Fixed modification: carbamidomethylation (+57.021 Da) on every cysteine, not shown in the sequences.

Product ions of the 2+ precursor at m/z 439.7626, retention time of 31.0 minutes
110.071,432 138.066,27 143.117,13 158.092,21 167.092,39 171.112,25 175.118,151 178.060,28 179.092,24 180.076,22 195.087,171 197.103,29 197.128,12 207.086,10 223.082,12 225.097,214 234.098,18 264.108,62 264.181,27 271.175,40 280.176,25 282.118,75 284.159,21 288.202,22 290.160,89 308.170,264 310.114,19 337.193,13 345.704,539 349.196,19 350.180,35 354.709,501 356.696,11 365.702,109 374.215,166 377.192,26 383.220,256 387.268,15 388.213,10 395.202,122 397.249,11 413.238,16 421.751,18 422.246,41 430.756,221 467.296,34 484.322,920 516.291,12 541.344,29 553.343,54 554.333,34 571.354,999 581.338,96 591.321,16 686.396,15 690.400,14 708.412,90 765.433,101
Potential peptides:
#1 LGHSPVLR (0.99)
Modified residues: none
Calculated monoisotopic mass: 877.5134 Da
Intensity explained: 90%
Observed mass: 877.511 Da
Ions assigned:
| m/z | ion |
|---|---|
| 110.071 | imm H |
| 143.117 | a(2) |
| 158.092 | y(1)-NH3 |
| 167.092 | internal GH-CO |
| 171.112 | b(2) |
| 175.118 | y(1) |
| 195.087 | internal GH |
| 197.103 | internal HS-CO |
| 197.128 | internal PV |
| 207.086 | internal HS-H2O |
| 225.097 | internal HS |
| 264.108 | internal GHS-H2O |
| 271.175 | y(2)-NH3 |
| 280.176 | a(3) |
| 282.118 | internal GHS |
| 284.159 | internal SPV |
| 288.202 | y(2) |
| 290.160 | b(3)-H2O |
| 308.170 | b(3) |
| 345.704 | y(6)-H2O^2 |
| 354.709 | y(6)^2 |
| 374.215 | y(7)-H2O^2 |
| 377.192 | b(4)-H2O |
| 383.220 | y(7)^2 |
| 387.268 | y(3) |
| 395.202 | b(4) |
| 430.756 | precursor-H2O^2 |
| 467.296 | y(4)-NH3 |
| 484.322 | y(4) |
| 553.343 | y(5)-H2O |
| 571.354 | y(5) |
| 591.321 | b(6) |
| 686.396 | b(7)-H2O |
| 690.400 | y(6)-H2O |
| 708.412 | y(6) |
| 765.433 | y(7) |

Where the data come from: Organism(s): Homo sapiens. Ion dissociation was performed by HCD.